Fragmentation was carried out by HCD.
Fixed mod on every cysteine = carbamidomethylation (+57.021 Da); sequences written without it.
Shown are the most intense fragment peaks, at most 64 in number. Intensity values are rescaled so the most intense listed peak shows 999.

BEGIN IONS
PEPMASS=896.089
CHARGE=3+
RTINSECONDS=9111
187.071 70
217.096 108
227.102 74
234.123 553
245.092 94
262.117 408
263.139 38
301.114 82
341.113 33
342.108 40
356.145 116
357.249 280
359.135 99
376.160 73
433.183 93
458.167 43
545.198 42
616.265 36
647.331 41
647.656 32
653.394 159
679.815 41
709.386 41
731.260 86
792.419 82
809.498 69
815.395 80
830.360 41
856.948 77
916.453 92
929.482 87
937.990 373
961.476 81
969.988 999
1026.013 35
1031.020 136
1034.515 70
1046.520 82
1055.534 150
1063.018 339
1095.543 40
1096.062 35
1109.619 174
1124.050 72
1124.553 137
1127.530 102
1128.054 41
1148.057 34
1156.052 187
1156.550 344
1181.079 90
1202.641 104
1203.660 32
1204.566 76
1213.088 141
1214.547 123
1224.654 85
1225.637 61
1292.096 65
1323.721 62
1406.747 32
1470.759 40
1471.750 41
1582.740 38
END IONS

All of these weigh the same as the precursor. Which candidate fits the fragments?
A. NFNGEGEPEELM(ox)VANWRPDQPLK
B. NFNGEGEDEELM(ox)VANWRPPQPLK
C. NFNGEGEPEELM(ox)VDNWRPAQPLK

NFNGEGEPEELM(ox)VDNWRPAQPLK, choice C. Count of matched b and y ions: 15 for A, 10 for B and 18 for C.

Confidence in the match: 99%
Fragment annotation: 187.071 int. GE, 227.102 int. EP, 234.123 a2, 245.092 b2-NH3, 262.117 b2, 301.114 int. NGE, 356.145 int. EPE, 357.249 y3, 359.135 b3-NH3, 376.160 b3, 433.183 b4, 545.198 b5-NH3, 616.265 int. PEELM(ox), 653.394 y6, 731.260 b7-NH3, 792.419 y13++, 809.498 y7, 856.948 y14++, 937.990 y16-CH4SO++, 961.476 y16-NH3++, 969.988 y16++, 1031.020 y18-CH4SO++, 1034.515 y17++, 1063.018 y18++, 1095.543 y19-CH4SO++, 1109.619 y9, 1124.050 y20-CH4SO++, 1124.553 y20-CH4SO++ M+1, 1127.530 y19++, 1156.052 y20++, 1156.550 y20++ M+1, 1181.079 y21-CH4SO++, 1204.566 y21-NH3++, 1213.088 y21++, 1224.654 y10, 1323.721 y11, 1406.747 y12-CH4SO, 1470.759 y12, 1471.750 y12 M+1